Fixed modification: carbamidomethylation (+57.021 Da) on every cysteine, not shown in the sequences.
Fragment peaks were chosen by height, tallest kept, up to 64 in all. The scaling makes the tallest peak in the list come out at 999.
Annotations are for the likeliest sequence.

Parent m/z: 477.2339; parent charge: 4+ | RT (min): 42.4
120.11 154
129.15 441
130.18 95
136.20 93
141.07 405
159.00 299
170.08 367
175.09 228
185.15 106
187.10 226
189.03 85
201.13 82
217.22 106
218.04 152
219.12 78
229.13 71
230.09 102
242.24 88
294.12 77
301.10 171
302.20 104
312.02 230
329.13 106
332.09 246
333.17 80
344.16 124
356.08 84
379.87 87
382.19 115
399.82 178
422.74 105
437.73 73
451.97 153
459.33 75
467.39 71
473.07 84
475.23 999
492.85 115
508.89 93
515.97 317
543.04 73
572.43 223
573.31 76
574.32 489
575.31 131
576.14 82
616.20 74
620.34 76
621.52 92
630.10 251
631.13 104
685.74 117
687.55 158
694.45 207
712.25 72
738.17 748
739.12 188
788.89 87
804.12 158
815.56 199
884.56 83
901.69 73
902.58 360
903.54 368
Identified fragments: y_1 at 175.09 | y_3 at 475.23 | y_4 at 574.32 | y_5 at 687.55 | y_6^2 at 379.87 | y_7 at 815.56 | y_8 at 902.58 | y_8^2 at 451.97 | y_9^2 at 515.97 | y_10^2 at 572.43 | y_11^2 at 630.10 | y_12^2 at 694.45 | y_13^2 at 738.17 | b_2 at 187.10 | b_3 at 301.10 | y_2-H2O at 294.12 | b_15-H2O^2 at 788.89 | a_2 at 159.00 | a_6 at 620.34 | y_5^2 or y_9^3 at 344.16 | y_10^3 or b_7^2 at 382.19 | p-H2O^4 at 473.07 | Imm-Y at 136.20 | y_4 iso1 at 575.31
Leading candidate: ADNMSEDLKSGALVYHR
How sure: secure, 99%
Modified residues: none | Molecular formula: C80H128N24O28S | Calculated monoisotopic mass: 1904.9051 Da | Bonds covered: 14 of 16 | Protein match: NAD-dependent malic enzyme (dme, A0A1S1P810) | Measured neutral mass: 1904.906 Da

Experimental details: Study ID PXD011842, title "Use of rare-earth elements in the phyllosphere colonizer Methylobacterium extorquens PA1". The material is from Methylorubrum extorquens PA1. Sample conditions: strain: PA1; material: bacterial cells. The enzyme used for digestion was trypsin. Fragmentation: HCD; instrument: Orbitrap Fusion. Fragments were measured at unit resolution, so match them within 0.5 m/z.